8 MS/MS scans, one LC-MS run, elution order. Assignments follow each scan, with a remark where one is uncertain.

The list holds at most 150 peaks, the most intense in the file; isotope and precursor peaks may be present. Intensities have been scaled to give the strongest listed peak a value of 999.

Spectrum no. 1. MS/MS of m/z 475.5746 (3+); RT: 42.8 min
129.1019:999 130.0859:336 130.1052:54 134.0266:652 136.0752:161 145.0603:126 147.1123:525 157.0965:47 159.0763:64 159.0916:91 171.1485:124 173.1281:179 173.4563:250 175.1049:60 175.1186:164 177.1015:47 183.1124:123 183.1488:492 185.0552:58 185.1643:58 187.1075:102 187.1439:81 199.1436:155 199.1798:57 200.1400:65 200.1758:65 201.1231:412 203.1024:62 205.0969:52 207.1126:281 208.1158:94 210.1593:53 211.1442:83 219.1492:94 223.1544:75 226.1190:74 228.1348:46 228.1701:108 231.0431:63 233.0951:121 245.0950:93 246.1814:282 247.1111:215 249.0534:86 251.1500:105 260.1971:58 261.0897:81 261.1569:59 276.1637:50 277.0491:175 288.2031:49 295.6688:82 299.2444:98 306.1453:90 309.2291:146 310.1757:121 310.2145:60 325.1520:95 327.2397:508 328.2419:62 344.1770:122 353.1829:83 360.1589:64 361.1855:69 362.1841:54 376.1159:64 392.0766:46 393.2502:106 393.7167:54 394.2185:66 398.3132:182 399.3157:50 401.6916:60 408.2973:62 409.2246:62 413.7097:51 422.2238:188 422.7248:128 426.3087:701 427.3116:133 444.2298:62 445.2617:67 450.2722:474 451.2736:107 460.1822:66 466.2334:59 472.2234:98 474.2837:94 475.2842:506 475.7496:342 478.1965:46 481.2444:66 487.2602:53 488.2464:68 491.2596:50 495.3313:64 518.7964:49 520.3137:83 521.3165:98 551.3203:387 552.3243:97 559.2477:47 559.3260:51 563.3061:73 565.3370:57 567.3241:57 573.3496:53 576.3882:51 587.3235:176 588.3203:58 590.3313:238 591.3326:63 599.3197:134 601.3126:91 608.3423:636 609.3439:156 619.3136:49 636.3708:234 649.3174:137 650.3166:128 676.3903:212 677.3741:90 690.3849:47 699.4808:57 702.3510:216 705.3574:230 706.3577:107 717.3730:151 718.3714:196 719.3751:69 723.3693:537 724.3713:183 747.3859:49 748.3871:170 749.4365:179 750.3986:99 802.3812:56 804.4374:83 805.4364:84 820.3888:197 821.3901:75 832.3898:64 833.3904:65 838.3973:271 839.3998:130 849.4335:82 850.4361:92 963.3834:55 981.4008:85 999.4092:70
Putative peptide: KVVVC[+58.0055]DN[+0.9840]GTGFVK, probability 90%
Observed mass: 1423.702 Da
Assignments: 129.10 [y1-18], 130.09 [y1-17], 130.11 [y1-18+i], 147.11 [y1], 159.08 [internal-GT], 171.15 [internal-VV-28], 177.10 [internal-GF-28], 199.14 [internal-VV], 200.18 [a2], 205.10 [internal-GF], 210.16 [b2-18], 211.14 [b2-17], 228.17 [b2], 233.10 [internal-VC[+58.0055]-28], 246.18 [y2], 249.05 [internal-C[+58.0055]D-28], 261.09 [internal-VC[+58.0055]], 276.16 [y5^2], 277.05 [internal-C[+58.0055]D], 295.67 [y6-18^2], 299.24 [a3], 306.15 [internal-TGF], 309.23 [b3-18], 310.21 [b3-17], 327.24 [b3], 328.24 [b3+i], 353.18 [y7-18^2], 360.16 [internal-VVC[+58.0055]], 362.18 [y7^2], 376.12 [internal-VC[+58.0055]D], 392.08 [internal-C[+58.0055]DN[+0.9840]], 393.25 [y3], 398.31 [a4], 399.32 [a4+i], 408.30 [b4-18], 426.31 [b4], 427.31 [b4+i], 450.27 [y4], 451.27 [y4+i], 551.32 [y5], 552.32 [y5+i], 559.33 [a5], 587.32 [b5], 588.32 [b5+i], 590.33 [y6-18], 591.33 [y6-18+i], 608.34 [y6], 609.34 [y6+i], 702.35 [b6], 705.36 [y7-18], 706.36 [y7-18+i], 723.37 [y7], 724.37 [y7+i], 820.39 [y8-18], 821.39 [y8-18+i], 838.40 [y8], 839.40 [y8+i], 981.40 [y9-18], 999.41 [y9]

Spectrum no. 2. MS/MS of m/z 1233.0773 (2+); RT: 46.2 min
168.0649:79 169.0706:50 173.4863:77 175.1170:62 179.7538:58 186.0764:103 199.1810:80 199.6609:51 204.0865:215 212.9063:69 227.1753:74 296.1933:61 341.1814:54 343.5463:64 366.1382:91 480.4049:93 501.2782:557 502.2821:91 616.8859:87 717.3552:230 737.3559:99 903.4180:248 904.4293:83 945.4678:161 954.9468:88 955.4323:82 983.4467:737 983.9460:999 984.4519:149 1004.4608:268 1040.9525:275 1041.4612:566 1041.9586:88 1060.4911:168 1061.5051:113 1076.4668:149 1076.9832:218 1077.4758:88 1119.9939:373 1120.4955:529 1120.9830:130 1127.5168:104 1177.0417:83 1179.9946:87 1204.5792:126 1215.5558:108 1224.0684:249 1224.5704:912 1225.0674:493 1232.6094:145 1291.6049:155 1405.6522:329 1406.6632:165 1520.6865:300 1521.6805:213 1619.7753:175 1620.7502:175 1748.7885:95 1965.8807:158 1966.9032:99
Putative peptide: IISAN[+0.9840]GC[+58.0055]KVDNSSLTGESEPQTR, probability 90%
Organism: Mus musculus
Observed mass: 2464.140 Da
Assignments: 175.12 [y1], 199.18 [a2], 227.18 [b2], 296.19 [b3-18], 501.28 [y4], 502.28 [y4+i], 717.36 [y6], 903.42 [y8], 904.43 [y8+i], 945.47 [b9], 954.95 [y17^2], 955.43 [y17^2+i], 983.45 [y18^2], 983.95 [y18^2+i], 984.45 [y18^2+2i], 1004.46 [y9], 1040.95 [y19^2], 1041.46 [y19^2+i], 1041.96 [y19^2+2i], 1060.49 [b10], 1061.51 [b10+i], 1076.47 [y20^2], 1076.98 [y20^2+i], 1077.48 [y20^2+2i], 1119.99 [y21^2], 1120.50 [y21^2+i], 1120.98 [y21^2+2i], 1204.58 [y11], 1224.07 [precursor-18^2], 1224.57 [precursor-17^2], 1225.07 [precursor-17^2+i], 1291.60 [y12], 1405.65 [y13], 1406.66 [y13+i], 1520.69 [y14], 1521.68 [y14+i], 1619.78 [b16], 1748.79 [b17], 1965.88 [y18], 1966.90 [y18+i]

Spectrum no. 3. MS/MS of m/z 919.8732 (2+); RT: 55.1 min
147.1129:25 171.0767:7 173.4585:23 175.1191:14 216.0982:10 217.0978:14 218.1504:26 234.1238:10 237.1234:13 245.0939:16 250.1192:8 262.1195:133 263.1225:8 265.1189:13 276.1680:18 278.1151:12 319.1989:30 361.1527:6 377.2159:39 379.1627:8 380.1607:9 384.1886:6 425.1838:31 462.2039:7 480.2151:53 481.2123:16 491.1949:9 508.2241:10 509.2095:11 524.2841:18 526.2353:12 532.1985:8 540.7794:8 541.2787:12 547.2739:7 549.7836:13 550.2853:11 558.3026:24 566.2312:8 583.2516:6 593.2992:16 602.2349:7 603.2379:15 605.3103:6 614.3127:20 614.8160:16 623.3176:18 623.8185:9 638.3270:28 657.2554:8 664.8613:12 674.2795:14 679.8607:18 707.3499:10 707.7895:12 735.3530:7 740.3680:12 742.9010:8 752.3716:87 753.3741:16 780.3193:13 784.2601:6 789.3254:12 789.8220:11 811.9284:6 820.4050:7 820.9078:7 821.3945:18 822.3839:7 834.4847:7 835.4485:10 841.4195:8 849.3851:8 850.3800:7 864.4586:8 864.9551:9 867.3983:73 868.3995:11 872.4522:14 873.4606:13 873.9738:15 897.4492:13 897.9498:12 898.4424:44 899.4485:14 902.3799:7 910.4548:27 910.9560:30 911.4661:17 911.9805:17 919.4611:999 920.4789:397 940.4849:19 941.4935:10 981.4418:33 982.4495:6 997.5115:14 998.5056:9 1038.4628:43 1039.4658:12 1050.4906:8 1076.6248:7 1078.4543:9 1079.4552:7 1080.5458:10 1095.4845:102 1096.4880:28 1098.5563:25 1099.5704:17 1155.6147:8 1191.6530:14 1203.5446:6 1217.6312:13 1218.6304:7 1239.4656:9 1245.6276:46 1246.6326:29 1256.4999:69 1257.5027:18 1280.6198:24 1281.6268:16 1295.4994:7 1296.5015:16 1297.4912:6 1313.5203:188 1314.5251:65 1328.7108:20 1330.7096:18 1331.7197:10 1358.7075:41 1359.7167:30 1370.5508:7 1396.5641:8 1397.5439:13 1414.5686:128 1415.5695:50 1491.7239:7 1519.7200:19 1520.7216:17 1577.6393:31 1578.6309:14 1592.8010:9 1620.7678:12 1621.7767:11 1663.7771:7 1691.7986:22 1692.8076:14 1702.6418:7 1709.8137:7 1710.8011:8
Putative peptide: FNYTGC[+58.0055]GGNN[+0.9840]NNFTTR, probability 85% / none of these, probability 15%
Organism: Mus musculus
Observed mass: 1837.732 Da
Assignments: 175.12 [y1], 234.12 [a2], 237.12 [internal-YT-28], 245.09 [b2-17], 250.12 [internal-NY-28], 262.12 [b2], 263.12 [b2+i], 265.12 [internal-YT], 276.17 [y2], 278.12 [internal-NY], 361.15 [internal-NYT-18], 377.22 [y3], 379.16 [internal-NYT], 425.18 [b3], 491.19 [internal-N[+0.9840]NNF], 508.22 [b4-18], 509.21 [b4-17], 524.28 [y4], 526.24 [b4], 566.23 [b5-17], 583.25 [b5], 638.33 [y5], 707.79 [y13^2], 752.37 [y6], 753.37 [y6+i], 780.32 [y14-18^2], 784.26 [b7-17], 789.33 [y14^2], 789.82 [y14^2+i], 849.39 [y7-18], 850.38 [y7-18+i], 867.40 [y7], 868.40 [y7+i], 981.44 [y8], 982.45 [y8+i], 1038.46 [y9], 1039.47 [y9+i], 1078.45 [y10-17], 1079.46 [y10-17+i], 1095.48 [y10], 1096.49 [y10+i], 1239.47 [y11-17], 1256.50 [y11], 1257.50 [y11+i], 1295.50 [y12-18], 1296.50 [y12-17], 1297.49 [y12-17+i], 1313.52 [y12], 1314.53 [y12+i], 1396.56 [y13-18], 1397.54 [y13-17], 1414.57 [y13], 1415.57 [y13+i], 1577.64 [y14], 1578.63 [y14+i]

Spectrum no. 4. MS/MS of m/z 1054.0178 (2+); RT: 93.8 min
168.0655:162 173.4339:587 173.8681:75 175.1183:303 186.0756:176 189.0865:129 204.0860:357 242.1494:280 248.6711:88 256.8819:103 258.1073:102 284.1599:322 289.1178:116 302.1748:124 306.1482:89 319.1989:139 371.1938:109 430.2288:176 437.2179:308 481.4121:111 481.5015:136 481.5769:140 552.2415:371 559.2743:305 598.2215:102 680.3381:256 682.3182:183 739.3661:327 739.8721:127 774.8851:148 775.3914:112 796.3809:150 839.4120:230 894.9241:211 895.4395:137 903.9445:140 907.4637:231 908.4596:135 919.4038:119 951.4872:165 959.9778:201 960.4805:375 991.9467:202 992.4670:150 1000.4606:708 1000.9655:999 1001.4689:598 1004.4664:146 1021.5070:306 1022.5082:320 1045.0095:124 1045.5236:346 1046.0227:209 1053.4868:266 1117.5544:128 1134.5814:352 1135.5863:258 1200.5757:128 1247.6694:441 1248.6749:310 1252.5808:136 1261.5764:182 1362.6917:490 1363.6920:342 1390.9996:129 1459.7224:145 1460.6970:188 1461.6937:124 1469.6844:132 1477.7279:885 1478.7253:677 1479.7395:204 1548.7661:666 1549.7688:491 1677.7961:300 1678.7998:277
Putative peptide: STLQEAN[+0.9840]DILNNLKDFDR, probability 99%
Precursor error: -0.9 ppm
Organism: Mus musculus
Observed mass: 2106.021 Da
Assignments: 175.12 [y1], 189.09 [b2], 242.15 [internal-LQ], 258.11 [internal-QE], 284.16 [b3-18], 302.17 [b3], 371.19 [internal-LQE], 430.23 [b4], 437.22 [y3], 552.24 [y4], 559.27 [b5], 680.34 [y5], 739.37 [y12^2], 739.87 [y12^2+i], 774.89 [y13^2], 775.39 [y13^2+i], 839.41 [y14^2], 894.92 [y15-17^2], 895.44 [y15-17^2+i], 907.46 [y7], 908.46 [y7+i], 959.98 [y16^2], 960.48 [y16^2+i], 1004.47 [y8-17], 1021.51 [y8], 1022.51 [y8+i], 1045.01 [precursor-18^2], 1117.55 [y9-17], 1134.58 [y9], 1135.59 [y9+i], 1200.58 [b11], 1247.67 [y10], 1248.67 [y10+i], 1362.69 [y11], 1363.69 [y11+i], 1459.72 [y12-18], 1460.70 [y12-17], 1461.69 [y12-17+i], 1477.73 [y12], 1478.73 [y12+i], 1479.74 [y12+2i], 1548.77 [y13], 1549.77 [y13+i], 1677.80 [y14], 1678.80 [y14+i]

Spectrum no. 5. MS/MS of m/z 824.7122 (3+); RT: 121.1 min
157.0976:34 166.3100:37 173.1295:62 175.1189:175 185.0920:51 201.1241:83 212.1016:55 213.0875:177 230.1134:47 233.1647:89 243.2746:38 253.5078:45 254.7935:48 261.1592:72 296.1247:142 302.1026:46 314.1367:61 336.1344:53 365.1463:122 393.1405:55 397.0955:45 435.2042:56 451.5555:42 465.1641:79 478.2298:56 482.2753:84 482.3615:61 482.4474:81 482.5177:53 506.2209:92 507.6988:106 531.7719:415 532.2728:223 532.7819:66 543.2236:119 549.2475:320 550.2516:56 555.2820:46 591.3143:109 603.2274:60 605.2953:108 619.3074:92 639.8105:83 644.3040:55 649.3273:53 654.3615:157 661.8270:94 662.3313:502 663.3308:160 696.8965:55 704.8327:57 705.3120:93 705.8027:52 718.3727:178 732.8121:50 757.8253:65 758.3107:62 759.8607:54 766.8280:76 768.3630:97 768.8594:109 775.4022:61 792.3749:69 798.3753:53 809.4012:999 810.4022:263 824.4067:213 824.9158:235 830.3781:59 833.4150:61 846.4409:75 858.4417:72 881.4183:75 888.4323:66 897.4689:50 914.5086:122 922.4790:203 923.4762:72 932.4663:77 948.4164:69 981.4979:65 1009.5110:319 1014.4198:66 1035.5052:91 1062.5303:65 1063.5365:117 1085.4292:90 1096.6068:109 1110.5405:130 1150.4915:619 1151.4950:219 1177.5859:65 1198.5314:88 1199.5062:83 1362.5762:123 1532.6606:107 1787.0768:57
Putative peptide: LN[+0.9840]GGYLVDDSDPDTSLFINVC[+58.0055]R, probability 85% / none of these, probability 15%
Organism: Mus musculus
Observed mass: 2471.115 Da
Assignments: 175.12 [y1], 185.09 [internal-DP-28], 201.12 [a2], 213.09 [internal-DP], 233.16 [internal-LF-28], 261.16 [internal-LF], 296.12 [internal-PDT-18], 314.14 [internal-PDT], 336.13 [y2], 393.14 [internal-N[+0.9840]GGY], 435.20 [y3], 478.23 [a5], 506.22 [b5], 549.25 [y4], 550.25 [y4+i], 591.31 [a6], 619.31 [b6], 661.83 [y11^2], 662.33 [y5], 663.33 [y5+i], 718.37 [b7], 792.37 [y6-17], 809.40 [y6], 810.40 [y6+i], 833.42 [b8], 922.48 [y7], 923.48 [y7+i], 948.42 [b9], 1009.51 [y8], 1110.54 [y9], 1150.49 [b11], 1151.50 [b11+i], 1362.58 [b13], 1532.66 [b15-18]

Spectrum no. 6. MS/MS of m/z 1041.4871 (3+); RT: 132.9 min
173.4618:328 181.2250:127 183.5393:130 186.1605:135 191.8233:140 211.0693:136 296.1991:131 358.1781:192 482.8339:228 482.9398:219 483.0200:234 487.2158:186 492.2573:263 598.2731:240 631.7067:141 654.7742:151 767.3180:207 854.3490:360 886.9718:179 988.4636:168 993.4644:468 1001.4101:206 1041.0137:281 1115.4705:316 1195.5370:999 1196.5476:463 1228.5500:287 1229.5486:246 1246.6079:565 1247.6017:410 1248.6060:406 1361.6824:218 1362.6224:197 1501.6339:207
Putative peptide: DLDN[+0.9840]GHINIPTGILFGSEINFSC[+58.0055]NPGYR, probability 75% / DLDNGHIN[+0.9840]IPTGILFGSEINFSC[+58.0055]NPGYR, probability 15%
Observed mass: 3121.439 Da
Assignments under the best match: 492.26 [y4], 767.32 [y6], 854.35 [y7], 993.46 [b9], 1001.41 [y8], 1115.47 [y9], 1228.55 [y10], 1229.55 [y10+i], 1361.68 [b13], 1501.63 [y13]

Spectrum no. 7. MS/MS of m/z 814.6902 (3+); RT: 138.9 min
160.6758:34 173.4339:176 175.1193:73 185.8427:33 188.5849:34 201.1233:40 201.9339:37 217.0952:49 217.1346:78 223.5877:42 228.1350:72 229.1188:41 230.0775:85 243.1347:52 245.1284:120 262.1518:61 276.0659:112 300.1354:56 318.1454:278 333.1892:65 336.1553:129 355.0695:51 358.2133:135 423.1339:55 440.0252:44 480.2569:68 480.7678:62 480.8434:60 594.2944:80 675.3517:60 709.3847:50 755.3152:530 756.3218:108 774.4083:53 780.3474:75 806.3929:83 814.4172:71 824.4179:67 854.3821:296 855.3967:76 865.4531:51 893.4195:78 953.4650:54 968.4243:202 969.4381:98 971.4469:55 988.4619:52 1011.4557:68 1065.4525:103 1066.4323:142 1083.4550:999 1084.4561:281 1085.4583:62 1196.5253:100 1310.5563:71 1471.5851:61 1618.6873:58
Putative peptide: FSTMPFLFC[+58.0055]NIN[+0.9840]NVC[+58.0055]NFASR, probability 90%
Organism: Mus musculus
Observed mass: 2441.049 Da
Assignments: 175.12 [y1], 201.12 [internal-IN[+0.9840]-28], 217.10 [b2-18], 228.14 [internal-NI], 229.12 [internal-IN[+0.9840]], 230.08 [internal-N[+0.9840]N], 245.13 [y2-17], 262.15 [y2], 276.07 [internal-C[+58.0055]N], 318.15 [b3-18], 333.19 [y3], 336.16 [b3], 358.21 [internal-PFL], 423.13 [internal-FC[+58.0055]N], 480.26 [y4], 594.29 [y5], 755.32 [y6], 756.32 [y6+i], 780.35 [internal-PFLFC[+58.0055]N], 806.39 [b7-18], 854.38 [y7], 855.40 [y7+i], 953.47 [b8-18], 968.42 [y8], 969.44 [y8+i], 1065.45 [y9-18], 1066.43 [y9-17], 1083.46 [y9], 1084.46 [y9+i], 1085.46 [y9+2i], 1196.53 [y10], 1471.59 [y12], 1618.69 [y13]

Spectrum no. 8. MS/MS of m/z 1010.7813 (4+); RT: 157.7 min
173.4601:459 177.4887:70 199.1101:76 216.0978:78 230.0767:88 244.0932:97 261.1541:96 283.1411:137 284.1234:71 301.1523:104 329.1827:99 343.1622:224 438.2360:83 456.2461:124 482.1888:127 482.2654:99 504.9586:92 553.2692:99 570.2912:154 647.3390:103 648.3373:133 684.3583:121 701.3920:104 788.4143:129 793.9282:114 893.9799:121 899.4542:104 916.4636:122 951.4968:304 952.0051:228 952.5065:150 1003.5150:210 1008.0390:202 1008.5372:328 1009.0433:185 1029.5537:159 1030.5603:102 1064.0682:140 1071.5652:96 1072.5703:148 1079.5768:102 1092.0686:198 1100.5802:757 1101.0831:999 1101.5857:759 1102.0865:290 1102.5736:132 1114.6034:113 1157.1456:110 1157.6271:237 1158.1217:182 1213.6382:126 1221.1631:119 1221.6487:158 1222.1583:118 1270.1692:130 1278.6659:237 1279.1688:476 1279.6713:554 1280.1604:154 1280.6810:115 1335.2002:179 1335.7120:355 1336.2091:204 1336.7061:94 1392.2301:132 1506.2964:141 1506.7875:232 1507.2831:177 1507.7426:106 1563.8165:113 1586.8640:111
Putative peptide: NSVSSLLSQLNNLLDQ[+0.9840]LGQLDTVDLNKLNEIEGSLNK, probability 30% / NSVSSLLSQLNN[+0.9840]LLDQLGQLDTVDLNKLNEIEGSLNK, probability 25% / NSVSSLLSQLN[+0.9840]NLLDQLGQLDTVDLNKLNEIEGSLNK, probability 25% / NSVSSLLSQLNNLLDQLGQ[+0.9840]LDTVDLNKLNEIEGSLNK, probability 5% / none of these, probability 15%
Same sequence; the site is what is uncertain.
Organism: Mus musculus
Observed mass: 4039.096 Da
Assignments under the best match: 216.10 [internal-SQ], 244.09 [internal-NE], 261.15 [y2], 283.14 [b3-18], 284.12 [b3-17], 301.15 [b3], 329.18 [internal-LSQ], 343.16 [internal-DLN], 456.25 [internal-NLLD], 570.29 [b6-18], 647.34 [y6], 684.36 [b7-17], 701.39 [b7], 788.41 [b8], 793.93 [y14^2], 893.98 [y16^2], 899.45 [b9-17], 916.46 [b9], 951.50 [y17^2], 952.01 [y17^2+i], 952.51 [y17^2+2i], 1003.52 [y9], 1008.04 [y18^2], 1008.54 [y18^2+i], 1009.04 [y18^2+2i], 1029.55 [b10], 1030.56 [b10+i], 1092.07 [y20-17^2], 1100.58 [y20^2], 1101.08 [y20^2+i], 1101.59 [y20^2+2i], 1102.09 [y20^2+3i], 1157.15 [y21^2], 1221.65 [y22^2], 1222.16 [y22^2+i], 1270.17 [y23-18^2], 1279.17 [y23^2], 1279.67 [y23^2+i], 1280.16 [y23^2+2i], 1280.68 [y23^2+3i], 1335.71 [y24^2], 1336.21 [y24^2+i], 1336.71 [y24^2+2i], 1392.23 [y25^2], 1506.30 [y27^2], 1506.79 [y27^2+i], 1507.28 [y27^2+2i], 1586.86 [y14]

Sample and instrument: Taxon: Mus musculus. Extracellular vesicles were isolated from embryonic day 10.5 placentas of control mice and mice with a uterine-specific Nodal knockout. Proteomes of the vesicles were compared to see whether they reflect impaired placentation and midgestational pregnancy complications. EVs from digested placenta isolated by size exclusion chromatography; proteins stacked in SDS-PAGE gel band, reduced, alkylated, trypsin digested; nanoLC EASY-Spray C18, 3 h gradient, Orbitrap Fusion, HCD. Experimental condition: material: placental extracellular vesicles; time: embryonic day 10.5; extract: size exclusion chromatography EVs, gel band. Digestion protease: trypsin. Run on Orbitrap Fusion.